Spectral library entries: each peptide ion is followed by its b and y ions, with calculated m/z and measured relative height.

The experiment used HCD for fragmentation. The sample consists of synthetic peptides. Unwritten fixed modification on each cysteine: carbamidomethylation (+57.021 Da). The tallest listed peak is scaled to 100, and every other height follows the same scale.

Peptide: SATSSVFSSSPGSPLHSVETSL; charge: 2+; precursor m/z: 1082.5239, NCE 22
110.071, 0.2 <immonium H>
159.076, 1.1 <b(2)>
219.134, 3.4 <y(2)>
260.124, 2.1 <b(3)>
320.182, 8.2 <y(3)>
347.156, 2.1 <b(4)>
434.188, 5.5 <b(5)>
449.224, 11.2 <y(4)>
533.257, 17.4 <b(6)>
548.293, 0.8 <y(5)>
635.325, 2.6 <y(6)>
680.325, 13.3 <b(7)>
767.357, 10.3 <b(8)>
772.384, 6.8 <y(7)>
808.881, 0.7 <b(17) 2+>
816.399, 3.2 <y(16) 2+>
854.389, 5.7 <b(9)>
858.415, 4.1 <b(18) 2+>
865.933, 1.8 <y(17) 2+>
909.449, 3.8 <y(18) 2+>
922.937, 17.7 <b(19) 2+>
941.421, 17.2 <b(10)>
952.965, 5.0 <y(19) 2+>
973.461, 21.6 <b(20) 2+>
982.520, 28.4 <y(9)>
1003.489, 8.6 <y(20) 2+>
1016.977, 9.5 <b(21) 2+>
1069.552, 7.2 <y(10)>
1095.495, 2.8 <b(12)>
1126.574, 6.1 <y(11)>
1182.527, 11.1 <b(13)>
1223.627, 100.0 <y(12)>
1310.659, 31.7 <y(13)>
1392.664, 1.5 <b(15)>
1397.691, 23.5 <y(14)>
1484.723, 39.0 <y(15)>
1529.723, 2.4 <b(16)>
1616.755, 1.3 <b(17)>
1631.791, 39.5 <y(16)>
1715.823, 10.5 <b(18)>
1730.859, 5.7 <y(17)>
1817.892, 2.8 <y(18)>
1844.866, 5.4 <b(19)>

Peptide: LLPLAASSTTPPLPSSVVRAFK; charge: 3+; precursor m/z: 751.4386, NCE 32
147.113, 2.4 <y(1)>
227.175, 9.1 <b(2)>
294.181, 1.3 <y(2)>
324.228, 4.8 <b(3)>
365.218, 0.9 <y(3)>
403.748, 0.5 <y(7) 2+>
437.312, 1.1 <b(4)>
447.264, 0.6 <y(8) 2+>
495.790, 32.4 <y(9) 2+>
508.349, 2.1 <b(5)>
521.319, 1.8 <y(4)>
552.332, 0.6 <y(10) 2+>
600.859, 2.7 <y(11) 2+>
620.388, 4.2 <y(5)>
649.385, 100.0 <y(12) 2+>
699.909, 5.5 <y(13) 2+>
719.456, 2.7 <y(6)>
750.433, 2.0 <y(14) 2+>
793.949, 5.8 <y(15) 2+>
806.488, 6.4 <y(7)>
837.465, 8.2 <y(16) 2+>
872.983, 7.5 <y(17) 2+>
893.520, 9.2 <y(8)>
908.502, 12.8 <y(18) 2+>
955.546, 0.4 <b(10)>
965.044, 3.8 <y(19) 2+>
990.573, 55.5 <y(9)>
1013.570, 11.7 <y(20) 2+>
1103.657, 4.0 <y(10)>
1200.710, 14.1 <y(11)>
1297.763, 33.7 <y(12)>
1398.810, 3.8 <y(13)>
1499.858, 1.1 <y(14)>
1586.890, 1.1 <y(15)>
1673.922, 0.8 <y(16)>

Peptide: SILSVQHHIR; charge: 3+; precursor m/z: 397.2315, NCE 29
175.119, 32.7 <y(1)>
201.123, 65.7 <b(2)>
281.664, 20.8 <y(4) 2+>
288.203, 27.1 <y(2)>
314.207, 1.4 <b(3)>
345.693, 13.8 <y(5) 2+>
395.228, 36.8 <y(6) 2+>
425.262, 58.0 <y(3)>
438.744, 100.0 <y(7) 2+>
495.286, 90.1 <y(8) 2+>
562.321, 84.1 <y(4)>
690.379, 63.2 <y(5)>
789.448, 21.2 <y(6)>
876.480, 23.5 <y(7)>

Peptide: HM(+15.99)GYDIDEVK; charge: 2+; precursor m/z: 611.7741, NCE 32
147.113, 72.5 <y(1)>
246.181, 70.7 <y(2)>
285.102, 55.9 <b(2)>
342.123, 2.8 <b(3)>
375.224, 22.7 <y(3)>
424.666, 4.2 <b(7) 2+>
489.187, 1.0 <b(8) 2+>
490.251, 24.0 <y(4)>
505.186, 7.0 <b(4)>
543.245, 4.4 <y(9) 2+>
603.335, 32.0 <y(5)>
620.213, 30.5 <b(5)>
718.362, 12.7 <y(6)>
733.297, 20.9 <b(6)>
848.324, 47.7 <b(7)>
881.425, 8.9 <y(7)>
938.447, 100.0 <y(8)>
977.367, 67.3 <b(8)>
1076.435, 17.3 <b(9)>
1085.482, 35.6 <y(9)>

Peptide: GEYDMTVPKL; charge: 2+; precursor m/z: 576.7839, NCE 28
132.102, 2.1 <y(1)>
187.071, 23.7 <b(2)>
260.197, 10.9 <y(2)>
344.707, 1.3 <y(6) 2+>
350.135, 3.7 <b(3)>
357.250, 100.0 <y(3)>
456.318, 12.1 <y(4)>
465.162, 5.8 <b(4)>
483.752, 5.9 <y(8) 2+>
548.273, 0.2 <y(9) 2+>
557.366, 13.1 <y(5)>
596.202, 2.2 <b(5)>
688.406, 19.8 <y(6)>
697.250, 2.7 <b(6)>
796.318, 1.8 <b(7)>
803.433, 27.1 <y(7)>
966.496, 29.2 <y(8)>

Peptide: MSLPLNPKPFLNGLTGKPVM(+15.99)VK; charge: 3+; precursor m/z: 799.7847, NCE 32
147.113, 13.6 <y(1)>
219.080, 67.0 <b(2)>
246.181, 10.9 <y(2)>
295.173, 5.0 <y(5) 2+>
332.164, 18.2 <b(3)>
359.220, 5.8 <y(6) 2+>
393.217, 17.0 <y(3)>
429.217, 10.2 <b(4)>
438.255, 18.1 <y(8) 2+>
494.797, 5.0 <y(9) 2+>
523.307, 5.8 <y(10) 2+>
580.329, 14.9 <y(11) 2+>
589.338, 100.0 <y(5)>
656.344, 5.3 <b(6)>
717.433, 12.1 <y(6)>
758.931, 49.0 <y(14) 2+>
774.454, 40.0 <y(7)>
822.979, 11.9 <y(15) 2+>
871.505, 69.7 <y(16) 2+>
875.502, 56.1 <y(8)>
928.527, 32.2 <y(17) 2+>
985.069, 8.1 <y(18) 2+>
988.586, 5.4 <y(9)>
1033.595, 60.1 <y(19) 2+>
1045.607, 18.7 <y(10)>
1125.613, 8.3 <b(10)>
1159.650, 12.4 <y(11)>
1272.734, 6.2 <y(12)>
1516.856, 32.3 <y(14)>